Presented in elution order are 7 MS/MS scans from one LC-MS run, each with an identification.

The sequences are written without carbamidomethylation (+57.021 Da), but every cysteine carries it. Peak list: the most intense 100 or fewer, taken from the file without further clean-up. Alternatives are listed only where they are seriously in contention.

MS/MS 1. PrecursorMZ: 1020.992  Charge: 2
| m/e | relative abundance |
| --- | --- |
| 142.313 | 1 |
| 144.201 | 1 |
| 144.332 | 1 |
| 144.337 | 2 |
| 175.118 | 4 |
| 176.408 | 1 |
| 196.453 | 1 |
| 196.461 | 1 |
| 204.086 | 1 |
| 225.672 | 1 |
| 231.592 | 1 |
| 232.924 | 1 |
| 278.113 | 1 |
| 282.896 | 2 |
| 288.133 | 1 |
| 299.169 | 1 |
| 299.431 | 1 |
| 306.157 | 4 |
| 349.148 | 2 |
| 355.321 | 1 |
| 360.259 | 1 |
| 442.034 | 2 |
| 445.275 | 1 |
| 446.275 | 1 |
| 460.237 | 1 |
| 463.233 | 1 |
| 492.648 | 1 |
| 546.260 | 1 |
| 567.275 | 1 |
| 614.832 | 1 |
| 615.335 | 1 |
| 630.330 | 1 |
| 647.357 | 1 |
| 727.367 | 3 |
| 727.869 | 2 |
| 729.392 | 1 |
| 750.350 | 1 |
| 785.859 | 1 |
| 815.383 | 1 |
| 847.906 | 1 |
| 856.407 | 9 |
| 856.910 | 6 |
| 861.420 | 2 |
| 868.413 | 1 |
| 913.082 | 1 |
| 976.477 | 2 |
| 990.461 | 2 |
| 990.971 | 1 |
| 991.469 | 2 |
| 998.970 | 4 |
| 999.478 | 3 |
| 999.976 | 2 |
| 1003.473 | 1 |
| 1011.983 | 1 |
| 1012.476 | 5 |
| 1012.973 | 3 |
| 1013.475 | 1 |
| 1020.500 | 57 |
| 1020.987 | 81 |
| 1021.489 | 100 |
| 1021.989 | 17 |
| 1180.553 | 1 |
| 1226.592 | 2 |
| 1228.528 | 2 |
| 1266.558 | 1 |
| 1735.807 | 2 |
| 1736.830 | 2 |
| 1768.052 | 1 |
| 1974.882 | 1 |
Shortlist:
* TLDEEARVHEQQLGEMR, probability 0.90
Interpreted peaks:
  1021.489 precursor++ isotope
  1020.987 precursor++
  1021.989 precursor++ 2nd isotope
  856.407 y14++
  856.910 y14++ isotope
  1012.476 precursor-NH3++
  175.118 y1
  306.157 y2
  1012.973 precursor-NH3++ isotope
  727.367 y12++
  1735.807 b15
  861.420 y7
  1226.592 y10
  727.869 y12++ isotope
  990.461 y8
  815.383 b7
  1011.983 precursor-H2O++
  1180.553 b10
  868.413 b15++
  1013.475 precursor-NH3++ 2nd isotope
  299.169 int(QLG)

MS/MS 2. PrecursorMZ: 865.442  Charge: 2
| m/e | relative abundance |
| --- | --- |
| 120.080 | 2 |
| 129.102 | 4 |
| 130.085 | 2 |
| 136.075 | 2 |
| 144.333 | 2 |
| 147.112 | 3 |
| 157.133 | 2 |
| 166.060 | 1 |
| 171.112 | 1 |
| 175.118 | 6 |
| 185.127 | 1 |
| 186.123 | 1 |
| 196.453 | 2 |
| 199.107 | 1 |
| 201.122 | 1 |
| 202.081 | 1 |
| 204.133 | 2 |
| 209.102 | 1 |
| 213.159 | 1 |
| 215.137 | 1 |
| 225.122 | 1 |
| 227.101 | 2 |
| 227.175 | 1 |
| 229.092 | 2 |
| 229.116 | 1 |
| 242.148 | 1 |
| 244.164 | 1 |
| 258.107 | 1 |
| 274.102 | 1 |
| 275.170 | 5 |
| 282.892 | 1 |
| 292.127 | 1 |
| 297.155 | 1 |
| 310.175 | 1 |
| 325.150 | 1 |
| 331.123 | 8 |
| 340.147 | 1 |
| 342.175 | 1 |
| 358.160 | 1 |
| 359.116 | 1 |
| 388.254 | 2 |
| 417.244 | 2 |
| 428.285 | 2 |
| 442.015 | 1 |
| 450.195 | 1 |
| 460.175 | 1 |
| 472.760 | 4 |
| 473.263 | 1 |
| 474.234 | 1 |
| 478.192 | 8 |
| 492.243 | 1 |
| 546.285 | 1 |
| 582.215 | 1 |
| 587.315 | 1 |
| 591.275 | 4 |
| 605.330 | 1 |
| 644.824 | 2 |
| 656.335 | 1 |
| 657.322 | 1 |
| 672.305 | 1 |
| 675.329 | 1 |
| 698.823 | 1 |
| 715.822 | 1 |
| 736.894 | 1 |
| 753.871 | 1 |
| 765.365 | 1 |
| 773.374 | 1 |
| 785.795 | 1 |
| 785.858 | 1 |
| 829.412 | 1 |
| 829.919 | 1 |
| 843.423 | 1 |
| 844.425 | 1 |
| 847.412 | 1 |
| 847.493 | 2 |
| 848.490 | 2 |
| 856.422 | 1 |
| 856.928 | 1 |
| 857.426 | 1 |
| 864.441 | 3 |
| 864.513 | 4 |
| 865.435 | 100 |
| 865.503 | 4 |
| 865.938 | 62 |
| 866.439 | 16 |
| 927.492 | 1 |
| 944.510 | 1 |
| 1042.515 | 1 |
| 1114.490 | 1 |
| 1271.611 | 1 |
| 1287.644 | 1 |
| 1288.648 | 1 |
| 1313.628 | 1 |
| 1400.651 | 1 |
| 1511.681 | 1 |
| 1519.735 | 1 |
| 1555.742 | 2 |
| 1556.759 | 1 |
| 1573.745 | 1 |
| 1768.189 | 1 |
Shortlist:
* ALQETQDLREELER, probability 0.99
Interpreted peaks:
  865.435 precursor++
  865.938 precursor++ isotope
  866.439 precursor++ 2nd isotope
  175.118 y1
  472.760 y7++
  157.133 a2
  644.824 y10++
  1555.742 b13
  417.244 y3
  1313.628 b11
  546.285 y4
  1556.759 b13 isotope
  773.374 y12++
  857.426 precursor-H2O++ 2nd isotope
  856.928 precursor-H2O++ isotope
  856.422 precursor-H2O++
  185.127 b2
  927.492 y7-NH3
  944.510 y7
  1288.648 y10
  1271.611 y10-NH3
  1042.515 y8-NH3
  675.329 y5
  657.322 b11++
  1400.651 y11-NH3
  473.263 y7++ isotope

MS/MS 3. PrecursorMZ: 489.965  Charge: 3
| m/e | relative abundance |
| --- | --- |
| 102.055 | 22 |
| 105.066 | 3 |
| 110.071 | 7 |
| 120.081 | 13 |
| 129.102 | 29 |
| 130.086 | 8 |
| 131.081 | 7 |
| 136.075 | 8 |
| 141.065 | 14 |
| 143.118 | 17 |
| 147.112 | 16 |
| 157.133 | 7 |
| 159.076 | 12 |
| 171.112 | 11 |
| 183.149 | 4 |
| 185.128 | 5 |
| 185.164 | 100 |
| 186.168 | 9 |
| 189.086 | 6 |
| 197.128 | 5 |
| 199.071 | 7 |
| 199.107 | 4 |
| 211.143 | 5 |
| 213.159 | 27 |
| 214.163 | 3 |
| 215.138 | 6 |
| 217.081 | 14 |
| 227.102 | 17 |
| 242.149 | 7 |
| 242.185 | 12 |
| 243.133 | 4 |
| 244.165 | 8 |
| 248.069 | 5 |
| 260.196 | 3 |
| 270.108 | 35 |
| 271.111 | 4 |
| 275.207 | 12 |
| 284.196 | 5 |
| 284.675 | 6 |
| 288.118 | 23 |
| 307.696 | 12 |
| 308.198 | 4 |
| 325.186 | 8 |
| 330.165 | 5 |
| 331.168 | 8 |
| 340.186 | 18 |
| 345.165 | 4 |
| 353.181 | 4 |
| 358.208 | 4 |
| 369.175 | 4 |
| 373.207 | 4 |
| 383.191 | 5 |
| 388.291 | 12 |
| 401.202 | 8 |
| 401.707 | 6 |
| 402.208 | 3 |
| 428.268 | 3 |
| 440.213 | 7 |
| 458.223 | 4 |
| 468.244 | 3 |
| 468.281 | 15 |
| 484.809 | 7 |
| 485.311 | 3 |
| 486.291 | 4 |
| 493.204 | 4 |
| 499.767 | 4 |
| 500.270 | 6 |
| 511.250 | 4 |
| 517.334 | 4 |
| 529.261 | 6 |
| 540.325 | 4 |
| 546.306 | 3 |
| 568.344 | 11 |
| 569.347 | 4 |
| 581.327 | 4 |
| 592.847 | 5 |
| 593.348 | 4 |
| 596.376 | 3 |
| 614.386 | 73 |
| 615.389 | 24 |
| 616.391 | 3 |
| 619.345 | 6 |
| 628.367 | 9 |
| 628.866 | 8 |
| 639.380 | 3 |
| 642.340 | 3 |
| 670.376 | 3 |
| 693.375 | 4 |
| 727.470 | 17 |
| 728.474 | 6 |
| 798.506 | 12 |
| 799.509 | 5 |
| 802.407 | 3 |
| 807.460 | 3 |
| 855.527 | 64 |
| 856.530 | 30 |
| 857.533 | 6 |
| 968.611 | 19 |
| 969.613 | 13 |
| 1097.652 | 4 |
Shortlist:
* VIASELGALPELKK, probability 0.99
Interpreted peaks:
  185.164 a2
  614.386 y5
  855.527 y8
  270.108 int(ASE-H2O)
  856.530 y8 isotope
  129.102 y1-H2O
  213.159 b2
  615.389 y5 isotope
  288.118 int(ASE)
  102.055 imm E
  968.611 y9
  340.186 int(LPE)
  227.102 int(PE)
  727.470 y6
  143.118 int(LG-CO)
  147.112 y1
  468.281 int(PELK)
  217.081 int(SE)
  141.065 int(AS-H2O)
  969.613 y9 isotope
  388.291 y3
  275.207 y2
  307.696 y5++
  242.185 int(LK)
  159.076 int(AS)
  798.506 y7
  171.112 int(LG)
  628.367 y12++
  186.168 a2 isotope
  130.086 y1-NH3
  628.866 y12++ isotope
  401.202 int(IASE)
  242.149 int(LGA)
  199.071 int(SE-H2O)
  131.081 int(AS-CO)
  484.809 y9++
  157.133 int(IA-CO)
  215.138 int(EL-CO)
  728.474 y6 isotope
  857.533 y8 2nd isotope
  500.270 b5
  189.086 int(SE-CO)
  592.847 y11++
  799.509 y7 isotope
  211.143 int(LP)
  284.196 b3
  185.128 int(IA)
  330.165 int(SEL)
  243.133 int(EL)
  199.107 int(PE-CO)
  308.198 y5++ isotope
  540.325 y10-H2O++
  183.149 int(LP-CO)
  1097.652 y10
  271.111 int(ASE-H2O) isotope
  517.334 y4
  593.348 y11++ isotope
  485.311 y9++ isotope
  402.208 int(IASE) isotope
  616.391 y5 2nd isotope
  670.376 b7
  428.268 y8++
  214.163 b2 isotope
  596.376 y5-H2O

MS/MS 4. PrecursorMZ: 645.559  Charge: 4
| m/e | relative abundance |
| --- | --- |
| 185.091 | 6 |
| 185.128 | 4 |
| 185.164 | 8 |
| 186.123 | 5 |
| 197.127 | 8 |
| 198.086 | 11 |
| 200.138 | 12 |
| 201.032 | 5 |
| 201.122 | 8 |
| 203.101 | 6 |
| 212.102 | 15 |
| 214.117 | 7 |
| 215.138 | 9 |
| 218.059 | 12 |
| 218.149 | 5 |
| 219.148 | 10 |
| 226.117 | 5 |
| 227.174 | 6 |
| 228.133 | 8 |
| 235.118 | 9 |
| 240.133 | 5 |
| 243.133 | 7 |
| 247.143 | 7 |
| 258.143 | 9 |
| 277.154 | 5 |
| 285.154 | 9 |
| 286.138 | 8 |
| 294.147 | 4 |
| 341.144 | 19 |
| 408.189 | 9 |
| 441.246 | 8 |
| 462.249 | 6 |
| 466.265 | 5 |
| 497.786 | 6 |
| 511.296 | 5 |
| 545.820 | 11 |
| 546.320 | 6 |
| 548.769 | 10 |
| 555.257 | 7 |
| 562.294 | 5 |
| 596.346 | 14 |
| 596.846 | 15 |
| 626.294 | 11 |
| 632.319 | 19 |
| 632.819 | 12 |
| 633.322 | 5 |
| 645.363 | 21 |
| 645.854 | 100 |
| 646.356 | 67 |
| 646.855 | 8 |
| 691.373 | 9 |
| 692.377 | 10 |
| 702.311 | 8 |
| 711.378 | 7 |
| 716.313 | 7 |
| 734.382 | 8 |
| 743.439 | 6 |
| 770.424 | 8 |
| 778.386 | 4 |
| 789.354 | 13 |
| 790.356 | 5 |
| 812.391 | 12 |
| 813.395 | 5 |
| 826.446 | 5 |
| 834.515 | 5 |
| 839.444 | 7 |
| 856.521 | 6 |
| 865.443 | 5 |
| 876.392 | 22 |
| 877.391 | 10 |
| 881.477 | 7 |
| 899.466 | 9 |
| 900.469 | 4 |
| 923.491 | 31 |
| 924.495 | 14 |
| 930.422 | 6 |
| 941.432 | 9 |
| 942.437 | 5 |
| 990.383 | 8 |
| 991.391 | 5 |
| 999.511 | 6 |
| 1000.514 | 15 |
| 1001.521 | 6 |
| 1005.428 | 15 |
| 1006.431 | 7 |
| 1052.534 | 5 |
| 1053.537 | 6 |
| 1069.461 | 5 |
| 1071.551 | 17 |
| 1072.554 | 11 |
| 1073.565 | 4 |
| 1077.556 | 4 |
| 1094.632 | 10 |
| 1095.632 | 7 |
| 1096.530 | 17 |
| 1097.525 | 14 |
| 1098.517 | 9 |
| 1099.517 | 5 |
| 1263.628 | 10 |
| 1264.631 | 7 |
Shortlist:
* GFHCTLCNVNLPNEPSLDQHVK, probability 0.90
Interpreted peaks:
  923.491 y8
  632.319 y11++
  924.495 y8 isotope
  632.819 y11++ isotope
  1263.628 y11
  990.383 b8
  1264.631 y11 isotope
  247.143 y6+++
  716.313 b6
  462.249 y8++
  1053.537 y9 isotope
  1052.534 y9
  826.446 y7
  991.391 b8 isotope
  633.322 y11++ 2nd isotope
  511.296 y4
Apparently also in the isolation window: NGLESYAFNM(ox)K [z=2] - b3 285.154, y2 294.147, y3 408.189, y4 555.257, y5 626.294, y6 789.354, y7 876.392, y8 1005.428

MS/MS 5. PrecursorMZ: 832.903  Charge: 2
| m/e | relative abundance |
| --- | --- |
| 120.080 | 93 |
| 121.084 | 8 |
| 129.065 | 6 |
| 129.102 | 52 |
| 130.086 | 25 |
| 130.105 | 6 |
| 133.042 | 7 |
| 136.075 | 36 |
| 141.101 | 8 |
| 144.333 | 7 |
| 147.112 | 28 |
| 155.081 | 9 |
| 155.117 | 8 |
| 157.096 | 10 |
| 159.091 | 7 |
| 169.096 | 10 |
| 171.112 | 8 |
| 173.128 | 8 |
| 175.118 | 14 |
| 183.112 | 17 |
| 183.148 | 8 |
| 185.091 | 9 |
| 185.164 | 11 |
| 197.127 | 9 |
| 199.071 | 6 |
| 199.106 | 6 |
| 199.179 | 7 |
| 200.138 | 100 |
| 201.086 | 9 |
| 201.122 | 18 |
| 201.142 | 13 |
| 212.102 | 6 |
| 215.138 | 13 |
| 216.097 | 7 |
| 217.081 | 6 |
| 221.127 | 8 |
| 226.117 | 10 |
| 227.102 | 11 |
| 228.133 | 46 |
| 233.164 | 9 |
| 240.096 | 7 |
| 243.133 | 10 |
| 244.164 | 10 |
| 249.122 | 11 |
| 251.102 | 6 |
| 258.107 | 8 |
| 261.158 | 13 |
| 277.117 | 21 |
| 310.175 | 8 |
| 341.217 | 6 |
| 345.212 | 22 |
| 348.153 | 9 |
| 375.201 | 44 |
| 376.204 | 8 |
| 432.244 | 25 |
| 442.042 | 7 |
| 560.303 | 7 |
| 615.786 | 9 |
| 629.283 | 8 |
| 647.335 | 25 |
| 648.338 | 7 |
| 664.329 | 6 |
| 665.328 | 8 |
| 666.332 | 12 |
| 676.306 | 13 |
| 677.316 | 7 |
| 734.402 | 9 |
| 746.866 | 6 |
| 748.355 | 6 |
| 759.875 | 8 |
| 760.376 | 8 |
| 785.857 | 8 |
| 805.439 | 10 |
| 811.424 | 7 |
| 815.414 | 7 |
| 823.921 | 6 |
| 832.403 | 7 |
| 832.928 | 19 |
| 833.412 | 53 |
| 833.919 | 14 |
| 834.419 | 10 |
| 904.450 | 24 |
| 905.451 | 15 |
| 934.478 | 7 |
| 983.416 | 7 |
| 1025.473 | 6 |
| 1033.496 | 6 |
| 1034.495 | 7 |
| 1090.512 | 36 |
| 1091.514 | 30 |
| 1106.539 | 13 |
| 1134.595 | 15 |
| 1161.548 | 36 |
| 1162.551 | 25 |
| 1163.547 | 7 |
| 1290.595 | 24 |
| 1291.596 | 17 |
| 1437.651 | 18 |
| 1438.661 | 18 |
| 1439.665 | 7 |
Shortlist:
* NLFEAGEAWSQSPTK, probability 0.99
Interpreted peaks:
  200.138 a2
  120.080 imm F
  129.102 y1-H2O
  228.133 b2
  375.201 b3
  1090.512 y10
  1161.548 y11
  1091.514 y10 isotope
  147.112 y1
  130.086 y1-NH3
  647.335 y6
  1162.551 y11 isotope
  432.244 y4
  904.450 y8
  1290.595 y12
  345.212 y3
  277.117 int(FE)
  1438.661 y13 isotope
  1437.651 y13
  1291.596 y12 isotope
  905.451 y8 isotope
  261.158 int(LF)
  201.142 a2 isotope
  249.122 int(FE-CO)
  157.096 int(SP-CO)
  185.091 int(SP)
  233.164 int(LF-CO)
  348.153 int(FEA)
  201.086 int(EA)
  258.107 int(EAG)
  121.084 imm F isotope
  376.204 b3 isotope
  171.112 int(PT-CO)
  648.338 y6 isotope
  240.096 int(EAG-H2O)
  560.303 y5
  1439.665 y13 2nd isotope
  216.097 int(SQ)
  1034.495 y9 isotope
  159.091 imm W
  1163.547 y11 2nd isotope
  199.106 int(PT)
  129.065 int(AG)
  130.105 y1-H2O isotope
  1033.496 y9

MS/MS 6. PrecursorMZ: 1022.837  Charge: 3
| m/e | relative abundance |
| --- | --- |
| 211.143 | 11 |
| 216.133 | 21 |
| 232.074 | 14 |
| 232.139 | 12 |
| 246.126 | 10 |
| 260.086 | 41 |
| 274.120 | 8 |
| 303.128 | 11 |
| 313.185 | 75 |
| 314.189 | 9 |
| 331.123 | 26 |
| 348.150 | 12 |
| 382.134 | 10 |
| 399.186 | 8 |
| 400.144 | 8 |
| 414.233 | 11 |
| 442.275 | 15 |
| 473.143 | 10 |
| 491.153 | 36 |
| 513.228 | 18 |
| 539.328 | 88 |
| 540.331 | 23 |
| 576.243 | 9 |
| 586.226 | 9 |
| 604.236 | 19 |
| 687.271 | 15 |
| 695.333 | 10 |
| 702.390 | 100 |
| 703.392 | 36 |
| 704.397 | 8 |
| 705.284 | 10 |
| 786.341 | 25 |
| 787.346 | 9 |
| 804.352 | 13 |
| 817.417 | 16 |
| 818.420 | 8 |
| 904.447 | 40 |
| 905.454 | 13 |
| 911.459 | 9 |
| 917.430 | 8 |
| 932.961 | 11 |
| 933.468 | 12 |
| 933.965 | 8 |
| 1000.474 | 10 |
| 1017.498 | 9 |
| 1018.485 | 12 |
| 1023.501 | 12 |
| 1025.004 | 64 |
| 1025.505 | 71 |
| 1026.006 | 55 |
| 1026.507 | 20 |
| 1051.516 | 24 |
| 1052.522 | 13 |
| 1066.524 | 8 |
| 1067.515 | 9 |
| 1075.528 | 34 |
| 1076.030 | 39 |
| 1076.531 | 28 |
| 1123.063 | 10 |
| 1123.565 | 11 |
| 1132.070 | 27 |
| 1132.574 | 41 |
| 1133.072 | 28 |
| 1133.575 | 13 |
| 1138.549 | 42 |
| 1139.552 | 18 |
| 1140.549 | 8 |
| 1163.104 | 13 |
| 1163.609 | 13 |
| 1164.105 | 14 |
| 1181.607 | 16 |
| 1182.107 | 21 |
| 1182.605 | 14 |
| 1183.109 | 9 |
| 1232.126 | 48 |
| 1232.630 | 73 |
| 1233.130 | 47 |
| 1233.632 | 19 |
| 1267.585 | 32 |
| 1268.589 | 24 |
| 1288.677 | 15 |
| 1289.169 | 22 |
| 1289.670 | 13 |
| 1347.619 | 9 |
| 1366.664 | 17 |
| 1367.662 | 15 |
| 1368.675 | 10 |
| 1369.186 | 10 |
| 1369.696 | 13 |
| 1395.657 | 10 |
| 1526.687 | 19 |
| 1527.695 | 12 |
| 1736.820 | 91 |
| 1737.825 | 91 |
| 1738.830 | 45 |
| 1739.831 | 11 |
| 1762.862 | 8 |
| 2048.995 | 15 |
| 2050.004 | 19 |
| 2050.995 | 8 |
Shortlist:
* SGDACITVLTPSKPLCVESFSDYPPLGR, probability 0.99
Interpreted peaks:
  702.390 y6
  1737.825 y15 isotope
  1736.820 y15
  539.328 y5
  313.185 int(PSK)
  1232.630 y22++ isotope
  1025.505 y18++ isotope
  1025.004 y18++
  1026.006 y18++ 2nd isotope
  1232.126 y22++
  1233.130 y22++ 2nd isotope
  1738.830 y15 2nd isotope
  1138.549 y10
  1132.574 y20++ isotope
  260.086 b3
  904.447 y8
  1076.030 y19++ isotope
  491.153 b5
  703.392 y6 isotope
  1075.528 y19++
  1267.585 y11
  1133.072 y20++ 2nd isotope
  1076.531 y19++ 2nd isotope
  1132.070 y20++
  331.123 b4
  786.341 b8-H2O
  1268.589 y11 isotope
  1051.516 y9
  540.331 y5 isotope
  1289.169 y23++ isotope
  216.133 int(SK)
  1182.107 y21++ isotope
  1026.507 y18++ 3rd isotope
  604.236 b6
  1233.632 y22++ 3rd isotope
  2050.004 y18 isotope
  1526.687 y13
  1139.552 y10 isotope
  1366.664 y12
  1181.607 y21++
  817.417 y7
  1288.677 y23++
  2048.995 y18
  442.275 y4
  1367.662 y12 isotope
  687.271 b7-H2O
  232.074 int(AC)
  1182.605 y21++ 2nd isotope
  1052.522 y9 isotope
  1133.575 y20++ 3rd isotope
  905.454 y8 isotope
  804.352 b8
  1289.670 y23++ 2nd isotope
  1018.485 b10
  933.468 y16++ isotope
  1527.695 y13 isotope
  232.139 y2
  932.961 y16++
  414.233 int(TPSK)
  211.143 int(PL)
  1739.831 y15 3rd isotope
  1123.565 y20-H2O++ isotope
  303.128 a4
  473.143 b5-H2O
  705.284 b7
  246.126 int(CI-CO)
  1368.675 y12 2nd isotope
  1123.063 y20-H2O++
  1000.474 b10-H2O
  586.226 b6-H2O
  314.189 int(PSK) isotope
  787.346 b8-H2O isotope
  1183.109 y21++ 3rd isotope
  576.243 a6
  704.397 y6 2nd isotope
  933.965 y16++ 2nd isotope
  1140.549 y10 2nd isotope
  917.430 b9
  818.420 y7 isotope
  274.120 int(CI)
  2050.995 y18 2nd isotope
  1066.524 y19-H2O++

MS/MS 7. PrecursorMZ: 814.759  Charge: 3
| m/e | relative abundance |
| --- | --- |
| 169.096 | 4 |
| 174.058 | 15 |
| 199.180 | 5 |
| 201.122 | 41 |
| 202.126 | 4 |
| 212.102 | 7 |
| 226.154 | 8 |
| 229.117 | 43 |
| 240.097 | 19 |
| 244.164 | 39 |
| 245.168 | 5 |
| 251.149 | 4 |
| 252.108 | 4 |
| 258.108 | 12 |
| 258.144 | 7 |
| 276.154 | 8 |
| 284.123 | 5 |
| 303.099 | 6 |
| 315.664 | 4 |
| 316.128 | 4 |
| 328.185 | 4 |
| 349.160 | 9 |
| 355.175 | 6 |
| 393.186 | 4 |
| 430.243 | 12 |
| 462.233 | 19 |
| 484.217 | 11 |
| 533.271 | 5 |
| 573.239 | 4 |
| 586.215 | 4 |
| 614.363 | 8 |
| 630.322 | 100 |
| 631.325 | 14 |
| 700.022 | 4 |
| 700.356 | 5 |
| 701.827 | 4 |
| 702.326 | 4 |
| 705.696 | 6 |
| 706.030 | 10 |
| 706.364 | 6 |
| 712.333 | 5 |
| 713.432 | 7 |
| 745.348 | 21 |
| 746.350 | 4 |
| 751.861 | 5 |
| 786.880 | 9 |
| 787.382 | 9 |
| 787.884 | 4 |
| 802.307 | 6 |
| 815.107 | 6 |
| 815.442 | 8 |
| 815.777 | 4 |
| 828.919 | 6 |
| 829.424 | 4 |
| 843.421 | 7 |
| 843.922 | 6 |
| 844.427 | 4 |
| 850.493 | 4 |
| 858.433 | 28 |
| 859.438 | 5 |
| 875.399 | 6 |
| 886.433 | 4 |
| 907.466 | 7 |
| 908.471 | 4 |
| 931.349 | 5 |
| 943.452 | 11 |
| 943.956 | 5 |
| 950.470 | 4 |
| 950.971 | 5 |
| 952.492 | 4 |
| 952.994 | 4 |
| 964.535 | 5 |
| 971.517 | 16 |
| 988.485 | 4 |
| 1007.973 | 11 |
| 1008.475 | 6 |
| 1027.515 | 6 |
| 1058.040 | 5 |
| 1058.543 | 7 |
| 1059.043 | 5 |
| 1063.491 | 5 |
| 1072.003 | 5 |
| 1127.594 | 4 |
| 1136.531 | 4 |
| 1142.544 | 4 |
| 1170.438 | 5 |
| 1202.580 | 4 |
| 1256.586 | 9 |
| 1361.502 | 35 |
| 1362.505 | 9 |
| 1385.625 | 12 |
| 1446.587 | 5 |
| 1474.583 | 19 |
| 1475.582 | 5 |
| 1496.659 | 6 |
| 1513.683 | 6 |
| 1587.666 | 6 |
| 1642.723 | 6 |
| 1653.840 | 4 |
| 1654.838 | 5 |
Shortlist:
* DLVPNHLSYYLYNHVAIWPK, probability 0.99
Interpreted peaks:
  229.117 b2
  201.122 a2
  244.164 y2
  430.243 y3
  706.030 y17+++ isotope
  349.160 int(PNH)
  614.363 y5
  226.154 y2-H2O
  1058.543 y17++ isotope
  713.432 y6
  706.364 y17+++ 2nd isotope
  705.696 y17+++
  1059.043 y17++ 2nd isotope
  1058.040 y17++
  950.971 b16++ isotope
  1654.838 y13 isotope
  245.168 y2 isotope
  964.535 y8
  950.470 b16++
  1653.840 y13
  1202.580 b10
  850.493 y7
  952.994 y15++ isotope
  952.492 y15++
  328.185 b3
  202.126 a2 isotope
  1127.594 y9

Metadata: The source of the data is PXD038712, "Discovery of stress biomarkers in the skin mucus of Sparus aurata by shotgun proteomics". Derived from Sparus aurata. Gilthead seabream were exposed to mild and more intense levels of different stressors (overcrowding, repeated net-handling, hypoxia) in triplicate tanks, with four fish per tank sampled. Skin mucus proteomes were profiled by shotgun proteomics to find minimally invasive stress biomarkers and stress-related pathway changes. Sample details: material: skin mucus; treatment: hypoxia. Protein digestion was performed with trypsin. MS/MS acquired on Q Exactive.